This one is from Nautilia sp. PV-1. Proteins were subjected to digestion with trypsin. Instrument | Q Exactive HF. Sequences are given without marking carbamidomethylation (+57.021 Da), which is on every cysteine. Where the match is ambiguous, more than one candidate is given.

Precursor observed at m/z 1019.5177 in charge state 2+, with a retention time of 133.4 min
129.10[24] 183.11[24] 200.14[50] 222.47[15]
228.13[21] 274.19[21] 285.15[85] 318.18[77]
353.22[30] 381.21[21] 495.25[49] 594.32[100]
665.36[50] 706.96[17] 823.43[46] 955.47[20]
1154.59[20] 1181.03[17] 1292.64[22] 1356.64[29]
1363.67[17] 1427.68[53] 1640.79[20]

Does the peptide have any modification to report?
Yes. Modification(s): oxidation on M12.

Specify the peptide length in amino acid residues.
A total of 20 residues.

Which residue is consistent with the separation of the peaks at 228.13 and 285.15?
The interval measures 57.02 and matches glycine (G), residue mass 57.02.

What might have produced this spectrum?
QVGLNVASDALM[Oxidation]SASFIGNK
Confidence: 99%
Not ruled out: n/a

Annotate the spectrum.
b6-NH3 (594.32); b3 (285.15); y3 (318.18); y14 (1427.68); y6 (665.36); a2 (200.14); b5-NH3 (495.25); y8 (823.43); y13 (1356.64); y1-H2O (129.10); y13-CH4SO (1292.64); b4-NH3 (381.21); b2 (228.13); y11 (1154.59); y16 (1640.79)